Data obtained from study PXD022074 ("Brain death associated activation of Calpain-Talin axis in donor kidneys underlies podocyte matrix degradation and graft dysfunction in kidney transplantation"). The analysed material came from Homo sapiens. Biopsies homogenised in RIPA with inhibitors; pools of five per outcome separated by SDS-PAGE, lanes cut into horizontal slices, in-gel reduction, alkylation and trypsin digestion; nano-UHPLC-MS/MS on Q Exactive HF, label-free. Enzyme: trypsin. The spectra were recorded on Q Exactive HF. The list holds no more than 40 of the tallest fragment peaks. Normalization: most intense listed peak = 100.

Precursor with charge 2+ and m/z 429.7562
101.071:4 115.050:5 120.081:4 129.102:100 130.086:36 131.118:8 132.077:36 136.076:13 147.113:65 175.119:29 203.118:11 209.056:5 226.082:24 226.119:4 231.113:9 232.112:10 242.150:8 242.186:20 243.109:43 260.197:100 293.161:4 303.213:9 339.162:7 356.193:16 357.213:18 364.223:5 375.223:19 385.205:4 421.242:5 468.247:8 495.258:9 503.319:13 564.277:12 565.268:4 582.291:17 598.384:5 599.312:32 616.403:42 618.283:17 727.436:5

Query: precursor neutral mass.
With 1.00728 as the proton mass, (m/z − 1.00728) × 2 = 857.498 Da.

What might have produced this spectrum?
NQLKDLK (confident, 99%)

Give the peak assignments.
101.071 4 Imm-Q
115.050 5 ?
120.081 4 ?
129.102 100 y1-H2O
130.086 36 y1-NH3
131.118 8 ?
132.077 36 ?
136.076 13 ?
147.113 65 y1
175.119 29 ?
203.118 11 ?
209.056 5 ?
226.082 24 b2-NH3
226.119 4 ?
231.113 9 ?
232.112 10 ?
242.150 8 int. QL
242.186 20 y2-H2O
243.109 43 b2
260.197 100 y2
293.161 4 ?
303.213 9 ?
339.162 7 b3-NH3
356.193 16 b3
357.213 18 y3-H2O
364.223 5 y6-NH3++
375.223 19 y3
385.205 4 ?
421.242 5 precursor-NH3++
468.247 8 ?
495.258 9 ?
503.319 13 y4
564.277 12 ?
565.268 4 ?
582.291 17 b5-NH3
598.384 5 ?
599.312 32 b5
616.403 42 y5
618.283 17 ?
727.436 5 y6-NH3

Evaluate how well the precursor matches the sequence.
Expected m/z 429.7558; deviation +0.9 ppm.

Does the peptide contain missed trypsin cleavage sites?
Total missed: 1 (after K4).

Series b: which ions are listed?
b2, b3 and b5.

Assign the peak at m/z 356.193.
The peak at m/z 356.193 is the ion b3, which here means the first 3 residues (NQL), charge 1+.